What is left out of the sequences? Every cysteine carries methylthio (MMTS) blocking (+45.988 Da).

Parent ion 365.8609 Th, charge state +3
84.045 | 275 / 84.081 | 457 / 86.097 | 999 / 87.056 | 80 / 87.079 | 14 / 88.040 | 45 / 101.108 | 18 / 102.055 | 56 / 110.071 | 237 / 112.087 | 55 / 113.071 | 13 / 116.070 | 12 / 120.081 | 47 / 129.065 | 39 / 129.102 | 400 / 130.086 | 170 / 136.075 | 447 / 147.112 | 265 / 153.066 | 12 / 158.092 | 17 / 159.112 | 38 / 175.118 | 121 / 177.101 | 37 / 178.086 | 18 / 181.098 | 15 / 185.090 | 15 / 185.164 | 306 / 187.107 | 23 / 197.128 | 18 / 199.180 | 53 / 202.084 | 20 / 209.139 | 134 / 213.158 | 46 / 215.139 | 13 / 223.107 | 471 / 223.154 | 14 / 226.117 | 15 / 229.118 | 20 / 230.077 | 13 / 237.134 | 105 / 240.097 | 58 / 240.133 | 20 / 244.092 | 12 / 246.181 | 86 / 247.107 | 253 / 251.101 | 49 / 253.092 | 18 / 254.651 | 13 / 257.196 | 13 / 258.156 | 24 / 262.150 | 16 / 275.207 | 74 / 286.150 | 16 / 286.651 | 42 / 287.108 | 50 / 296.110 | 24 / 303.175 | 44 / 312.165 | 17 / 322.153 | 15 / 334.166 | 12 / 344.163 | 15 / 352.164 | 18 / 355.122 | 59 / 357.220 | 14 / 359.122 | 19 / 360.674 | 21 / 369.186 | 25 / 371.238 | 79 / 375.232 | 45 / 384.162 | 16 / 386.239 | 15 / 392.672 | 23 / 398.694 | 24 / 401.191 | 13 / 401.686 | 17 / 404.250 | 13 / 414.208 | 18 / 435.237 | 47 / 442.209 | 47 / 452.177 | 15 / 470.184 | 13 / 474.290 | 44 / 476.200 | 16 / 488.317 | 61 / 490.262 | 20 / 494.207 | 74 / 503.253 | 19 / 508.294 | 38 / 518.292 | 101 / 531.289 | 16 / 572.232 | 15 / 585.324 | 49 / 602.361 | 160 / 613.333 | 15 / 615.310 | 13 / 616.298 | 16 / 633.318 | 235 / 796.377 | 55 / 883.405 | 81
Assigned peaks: 84.045 (immonium E-H2O), 84.081 (immonium K-NH3), 86.097 (immonium L/I), 87.056 (immonium N), 88.040 (immonium D), 101.108 (immonium K), 102.055 (immonium E), 129.102 (y1-H2O), 130.086 (y1-NH3), 136.075 (immonium Y), 147.112 (y1), 185.164 (a2), 213.158 (b2), 257.196 (y2-H2O), 275.207 (y2), 386.239 (y3-H2O), 398.694 (y6^2+), 404.250 (y3), 442.209 (y7^2+), 518.292 (y4), 615.310 (y5-H2O), 616.298 (y5-NH3), 633.318 (y5), 796.377 (y6), 883.405 (y7)
Top hit: LVSYDNEKK, very high
Modified residues: none; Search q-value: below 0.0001; Measured neutral mass: 1094.561 Da

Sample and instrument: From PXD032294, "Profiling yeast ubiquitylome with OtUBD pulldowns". The sample originates from Saccharomyces cerevisiae. Enzyme used for proteolysis: trypsin. The instrument in this experiment was Q Exactive.